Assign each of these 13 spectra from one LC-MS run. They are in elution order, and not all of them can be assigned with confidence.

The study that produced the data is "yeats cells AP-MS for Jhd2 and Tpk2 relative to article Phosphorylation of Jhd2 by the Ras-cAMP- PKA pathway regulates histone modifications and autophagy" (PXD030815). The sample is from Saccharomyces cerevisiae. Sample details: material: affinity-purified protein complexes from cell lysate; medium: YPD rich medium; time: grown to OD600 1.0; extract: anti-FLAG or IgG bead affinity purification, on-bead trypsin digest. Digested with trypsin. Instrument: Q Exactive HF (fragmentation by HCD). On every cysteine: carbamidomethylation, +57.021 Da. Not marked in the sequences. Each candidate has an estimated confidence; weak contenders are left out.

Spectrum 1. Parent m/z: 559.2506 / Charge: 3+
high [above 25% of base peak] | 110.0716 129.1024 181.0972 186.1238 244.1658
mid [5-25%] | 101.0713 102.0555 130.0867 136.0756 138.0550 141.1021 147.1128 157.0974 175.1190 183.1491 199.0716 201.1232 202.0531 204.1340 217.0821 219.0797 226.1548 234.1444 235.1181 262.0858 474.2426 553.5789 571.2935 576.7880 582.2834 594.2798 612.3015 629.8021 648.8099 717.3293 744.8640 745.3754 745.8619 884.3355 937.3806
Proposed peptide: QDSSADEEDNKNVPK - fairly confident
Labelled peaks:
129.1024 y(1)-H2O+
244.1658 y(2)+
147.1128 y(1)+
102.0555 imm E
130.0867 y(1)-NH3+
101.0713 a(1)+
629.8021 y(11)++
226.1548 y(2)-H2O+
553.5789 prec-NH3+++
594.2798 y(10)++

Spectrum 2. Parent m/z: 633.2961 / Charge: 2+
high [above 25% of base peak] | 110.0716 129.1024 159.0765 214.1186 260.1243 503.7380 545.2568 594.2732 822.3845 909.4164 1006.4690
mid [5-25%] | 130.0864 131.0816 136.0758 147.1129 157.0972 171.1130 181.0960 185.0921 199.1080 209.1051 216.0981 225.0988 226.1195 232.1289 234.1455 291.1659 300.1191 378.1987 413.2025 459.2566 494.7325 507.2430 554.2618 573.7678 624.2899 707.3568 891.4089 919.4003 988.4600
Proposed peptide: TGTPSDLSESGSK - confident
Labelled peaks:
503.7380 y(10)++
1006.4690 y(10)+
909.4164 y(9)+
159.0765 b(2)+
545.2568 y(11)-H2O++
594.2732 y(6)+
129.1024 y(1)-H2O+
822.3845 y(8)+
260.1243 b(3)+
707.3568 y(7)+
378.1987 y(4)+
147.1129 y(1)+
300.1191 PSD internal
185.0921 PS internal
157.0972 PS-CO internal
507.2430 y(5)+
171.1130 TP-CO internal
130.0864 y(1)-NH3+
554.2618 y(11)++
199.1080 TP internal
573.7678 y(12)-H2O++
234.1455 y(2)+
232.1289 a(3)+
131.0816 a(2)+
291.1659 y(3)+
181.0960 TP-H2O internal
624.2899 prec-H2O++
494.7325 y(10)-H2O++
988.4600 y(10)-H2O+
891.4089 y(9)-H2O+
413.2025 PSDL internal

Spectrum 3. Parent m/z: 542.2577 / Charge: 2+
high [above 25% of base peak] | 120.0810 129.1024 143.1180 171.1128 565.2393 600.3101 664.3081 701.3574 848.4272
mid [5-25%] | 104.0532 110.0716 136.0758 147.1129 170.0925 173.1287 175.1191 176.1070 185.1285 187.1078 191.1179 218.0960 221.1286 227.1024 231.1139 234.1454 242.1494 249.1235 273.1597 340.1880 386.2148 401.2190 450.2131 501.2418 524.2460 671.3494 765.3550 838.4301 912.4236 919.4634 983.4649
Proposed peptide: NMSQEFISK - fairly confident
Labelled peaks:
120.0810 imm F
129.1024 y(1)-H2O+
147.1129 y(1)+
218.0960 a(2)+
104.0532 imm M
838.4301 y(7)+
234.1454 y(2)+

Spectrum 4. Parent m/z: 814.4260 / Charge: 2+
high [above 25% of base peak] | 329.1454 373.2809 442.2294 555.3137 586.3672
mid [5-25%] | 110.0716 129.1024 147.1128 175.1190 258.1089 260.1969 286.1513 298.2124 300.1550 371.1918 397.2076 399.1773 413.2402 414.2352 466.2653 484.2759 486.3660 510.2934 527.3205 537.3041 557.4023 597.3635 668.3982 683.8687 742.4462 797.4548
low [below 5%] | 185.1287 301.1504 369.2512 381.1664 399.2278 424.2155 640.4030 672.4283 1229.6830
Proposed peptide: NFHAEVSTPQVLSAK - fairly confident
Labelled peaks:
147.1128 y(1)+
110.0716 imm H
129.1024 y(1)-H2O+
399.1773 b(3)+
683.8687 y(13)++
742.4462 y(7)+
1229.6830 y(12)+
381.1664 b(3)-H2O+

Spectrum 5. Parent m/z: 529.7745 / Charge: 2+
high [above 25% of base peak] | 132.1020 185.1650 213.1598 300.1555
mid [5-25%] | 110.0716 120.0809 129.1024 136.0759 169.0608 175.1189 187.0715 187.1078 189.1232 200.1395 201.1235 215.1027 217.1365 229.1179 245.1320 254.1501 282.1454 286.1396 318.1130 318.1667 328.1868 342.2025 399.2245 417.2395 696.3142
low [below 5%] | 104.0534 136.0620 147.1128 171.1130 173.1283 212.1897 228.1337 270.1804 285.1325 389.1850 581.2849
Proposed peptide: NLQNDIWR - tentative
Labelled peaks:
200.1395 a(2)+
175.1189 y(1)+
228.1337 b(2)+

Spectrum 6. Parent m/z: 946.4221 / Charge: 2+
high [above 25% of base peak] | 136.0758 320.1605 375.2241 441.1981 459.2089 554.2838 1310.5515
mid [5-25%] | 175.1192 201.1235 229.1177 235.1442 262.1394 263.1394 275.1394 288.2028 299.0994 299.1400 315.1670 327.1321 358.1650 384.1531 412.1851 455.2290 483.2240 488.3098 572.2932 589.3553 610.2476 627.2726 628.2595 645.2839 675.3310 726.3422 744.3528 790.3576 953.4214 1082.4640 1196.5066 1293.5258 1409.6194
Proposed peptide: VGYYVNNEYDEEELR - confident
Labelled peaks:
136.0758 imm Y
320.1605 b(3)+
1310.5515 y(10)+
455.2290 a(4)+
953.4214 y(7)+
384.1531 GYY internal
1409.6194 y(11)+
483.2240 b(4)+
675.3310 y(5)+
288.2028 y(2)+
175.1192 y(1)+
1196.5066 y(9)+
299.1400 YY-CO internal
1082.4640 y(8)+
235.1442 YV-CO internal
790.3576 y(6)+
1293.5258 y(10)-NH3+
327.1321 YY internal
263.1394 YV internal

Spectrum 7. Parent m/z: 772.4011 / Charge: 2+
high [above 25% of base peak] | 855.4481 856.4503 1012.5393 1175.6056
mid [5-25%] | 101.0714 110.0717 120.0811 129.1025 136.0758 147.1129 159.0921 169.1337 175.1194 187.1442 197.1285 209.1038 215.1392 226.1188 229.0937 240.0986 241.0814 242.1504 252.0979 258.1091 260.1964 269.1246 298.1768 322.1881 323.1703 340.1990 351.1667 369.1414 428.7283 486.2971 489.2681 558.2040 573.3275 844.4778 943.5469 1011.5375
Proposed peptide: QEQSQVELINDIK - confident
Labelled peaks:
101.0714 a(1)+
129.1025 y(1)-H2O+
147.1129 y(1)+
369.1414 b(3)-NH3+
489.2681 y(4)+
260.1964 y(2)+
844.4778 y(7)+
258.1091 b(2)+
241.0814 b(2)-NH3+
943.5469 y(8)+
240.0986 b(2)-H2O+

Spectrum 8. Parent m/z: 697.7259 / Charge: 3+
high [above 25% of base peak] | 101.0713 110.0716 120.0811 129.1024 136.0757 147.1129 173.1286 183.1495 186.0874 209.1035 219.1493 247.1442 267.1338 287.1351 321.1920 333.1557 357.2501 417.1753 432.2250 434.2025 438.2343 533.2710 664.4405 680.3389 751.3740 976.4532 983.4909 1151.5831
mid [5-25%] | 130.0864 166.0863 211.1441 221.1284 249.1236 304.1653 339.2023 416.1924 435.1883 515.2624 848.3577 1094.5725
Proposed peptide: RQMEESSKPLQIPPLPLK - fairly confident
Labelled peaks:
129.1024 y(1)-H2O+
664.4405 y(6)+
147.1129 y(1)+
357.2501 y(3)+
101.0713 imm Q
976.4532 b(8)+
848.3577 b(7)+
130.0864 y(1)-NH3+

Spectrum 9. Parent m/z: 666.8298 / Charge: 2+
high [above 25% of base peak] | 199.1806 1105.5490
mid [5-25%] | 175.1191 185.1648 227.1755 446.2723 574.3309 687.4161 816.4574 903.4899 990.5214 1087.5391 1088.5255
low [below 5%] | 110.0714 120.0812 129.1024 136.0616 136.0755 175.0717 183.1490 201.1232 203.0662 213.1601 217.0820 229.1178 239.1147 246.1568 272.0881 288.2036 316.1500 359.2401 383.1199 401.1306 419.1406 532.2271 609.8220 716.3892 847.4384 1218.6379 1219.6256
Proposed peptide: LDEQMEELVAR - fairly confident
Labelled peaks:
175.1191 y(1)+
229.1178 b(2)+
201.1232 a(2)+
716.3892 y(6)+
847.4384 y(7)+
246.1568 y(2)+

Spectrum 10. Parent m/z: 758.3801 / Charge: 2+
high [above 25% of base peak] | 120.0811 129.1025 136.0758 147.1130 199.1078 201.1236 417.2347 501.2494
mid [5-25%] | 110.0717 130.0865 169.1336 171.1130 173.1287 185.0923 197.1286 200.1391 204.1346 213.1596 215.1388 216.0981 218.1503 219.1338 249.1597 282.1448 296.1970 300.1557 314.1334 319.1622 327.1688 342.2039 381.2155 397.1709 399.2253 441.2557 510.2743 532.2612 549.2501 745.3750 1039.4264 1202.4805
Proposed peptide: KFGFSGFPVTEDGK - fairly confident
Labelled peaks:
129.1025 y(1)-H2O+
120.0811 imm F
147.1130 y(1)+
130.0865 y(1)-NH3+
745.3750 y(7)+
204.1346 y(2)+
319.1622 y(3)+
549.2501 y(5)+

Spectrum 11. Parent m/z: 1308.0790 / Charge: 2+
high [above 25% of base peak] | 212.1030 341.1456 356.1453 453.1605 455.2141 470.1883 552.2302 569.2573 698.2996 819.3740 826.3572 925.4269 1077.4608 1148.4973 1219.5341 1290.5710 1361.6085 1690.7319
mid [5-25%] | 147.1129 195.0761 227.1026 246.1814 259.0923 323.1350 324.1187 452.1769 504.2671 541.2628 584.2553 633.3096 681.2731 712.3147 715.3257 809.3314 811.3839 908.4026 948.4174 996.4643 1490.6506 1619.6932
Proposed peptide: NPEEVEQVAEEAAAAEEGEEEEVK - confident
Labelled peaks:
470.1883 b(4)+
569.2573 b(5)+
356.1453 PEE internal
212.1030 b(2)+
826.3572 b(7)+
698.2996 b(6)+
1219.5341 y(11)+
1148.4973 y(10)+
925.4269 b(8)+
1690.7319 y(16)+
819.3740 y(7)+
341.1456 b(3)+
453.1605 b(4)-NH3+
1290.5710 y(12)+
455.2141 PEEV internal
552.2302 b(5)-NH3+
1361.6085 y(13)+
1077.4608 y(9)+
948.4174 y(8)+
633.3096 y(5)+
324.1187 b(3)-NH3+
712.3147 PEEVEQ internal
504.2671 y(4)+
227.1026 PE internal
1490.6506 y(14)+
323.1350 b(3)-H2O+
584.2553 PEEVE internal
246.1814 y(2)+
259.0923 EE internal
541.2628 a(5)+
1619.6932 y(15)+
195.0761 b(2)-NH3+
452.1769 b(4)-H2O+
996.4643 b(9)+
908.4026 b(8)-NH3+
809.3314 b(7)-NH3+
681.2731 b(6)-NH3+
147.1129 y(1)+

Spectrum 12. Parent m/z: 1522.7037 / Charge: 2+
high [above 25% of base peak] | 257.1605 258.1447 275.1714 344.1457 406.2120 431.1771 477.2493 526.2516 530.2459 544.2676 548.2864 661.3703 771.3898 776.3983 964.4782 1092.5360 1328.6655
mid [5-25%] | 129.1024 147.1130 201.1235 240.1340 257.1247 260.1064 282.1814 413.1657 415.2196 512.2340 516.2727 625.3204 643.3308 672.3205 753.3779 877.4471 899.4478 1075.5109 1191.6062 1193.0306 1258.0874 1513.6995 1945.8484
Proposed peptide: VSLDDLQQSIEEDEDHVQSTDIAAMQK - confident
Labelled peaks:
477.2493 y(4)+
548.2864 y(5)+
406.2120 y(3)+
661.3703 y(6)+
258.1447 y(2)-NH3+
964.4782 y(9)+
275.1714 y(2)+
1092.5360 y(10)+
344.1457 LDD internal
530.2459 b(5)+
257.1605 y(2)-H2O+
1328.6655 y(12)+
431.1771 SLDD internal
771.3898 b(7)+
776.3983 y(7)+
1191.6062 y(11)+
512.2340 b(5)-H2O+
260.1064 MQ internal
643.3308 b(6)+
899.4478 b(8)+
625.3204 b(6)-H2O+
1258.0874 y(22)++
1075.5109 y(10)-NH3+
129.1024 y(1)-H2O+
1945.8484 y(17)+
877.4471 y(8)+
1193.0306 y(21)-NH3++
1513.6995 prec-H2O++
201.1235 SL internal
257.1247 QQ internal
147.1130 y(1)+
415.2196 b(4)+
753.3779 b(7)-H2O+
282.1814 b(3)-H2O+

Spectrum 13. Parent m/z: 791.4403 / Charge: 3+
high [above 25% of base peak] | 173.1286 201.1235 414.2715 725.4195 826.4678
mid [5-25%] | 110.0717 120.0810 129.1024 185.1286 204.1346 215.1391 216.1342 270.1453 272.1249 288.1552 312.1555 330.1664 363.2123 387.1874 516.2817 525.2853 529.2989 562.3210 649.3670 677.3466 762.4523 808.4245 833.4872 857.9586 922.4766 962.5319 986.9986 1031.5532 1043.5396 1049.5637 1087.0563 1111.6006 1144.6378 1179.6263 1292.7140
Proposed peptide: IALVHDIAESLVGDITPVDPIGK - confident
Labelled peaks:
173.1286 SL-CO internal
414.2715 y(4)+
725.4195 y(7)+
201.1235 SL internal
826.4678 y(8)+
1031.5532 b(10)-H2O+
1111.6006 y(11)+
129.1024 y(1)-H2O+
1049.5637 b(10)+
312.1555 PVD internal
1144.6378 b(11)-H2O+
204.1346 y(2)+
516.2817 b(10)-H2O++
762.4523 b(7)+
962.5319 b(9)+
529.2989 y(5)+
649.3670 b(6)+
833.4872 b(8)+
272.1249 VGD internal
363.2123 y(7)++
525.2853 b(10)++
330.1664 ESL internal
215.1391 IT internal
185.1286 b(2)+
110.0717 imm H
387.1874 GDIT internal